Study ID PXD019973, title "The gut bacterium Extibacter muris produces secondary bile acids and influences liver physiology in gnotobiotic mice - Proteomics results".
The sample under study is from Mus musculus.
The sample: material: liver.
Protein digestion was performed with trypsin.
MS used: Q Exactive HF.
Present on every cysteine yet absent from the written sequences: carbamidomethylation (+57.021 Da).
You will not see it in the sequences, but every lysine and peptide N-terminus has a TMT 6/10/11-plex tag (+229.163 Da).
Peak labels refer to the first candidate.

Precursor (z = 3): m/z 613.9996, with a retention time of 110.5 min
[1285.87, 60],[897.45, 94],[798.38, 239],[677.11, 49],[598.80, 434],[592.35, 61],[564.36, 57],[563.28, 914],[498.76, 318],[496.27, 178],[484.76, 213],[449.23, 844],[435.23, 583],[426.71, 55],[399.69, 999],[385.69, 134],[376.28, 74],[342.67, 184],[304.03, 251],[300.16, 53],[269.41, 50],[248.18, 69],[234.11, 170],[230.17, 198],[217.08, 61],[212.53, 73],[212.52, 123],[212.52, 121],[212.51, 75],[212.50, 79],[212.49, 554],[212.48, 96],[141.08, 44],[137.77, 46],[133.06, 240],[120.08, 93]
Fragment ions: y1 at 133.06, y2-NH3 at 217.08, whole tag at 230.17, y2 at 234.11, int VEA at 300.16, b4 2+ at 342.67, b5 2+ at 399.69, b6 2+ at 449.23, b2 at 496.27, b7 2+ at 498.76, b8 2+ at 563.28, b9 2+ at 598.80, b5 at 798.38, b6 at 897.45
Sequence: EHMGNVVEALIALTN (confidence 0.99)
Modified residues: only the fixed ones
Intensity explained: 62%
Bond coverage: 9 of 14
Protein: Huntingtin-interacting protein K (Hypk, Q9CR41)
Stretches of unproven order: E1-H2, M3-G4, L10-L13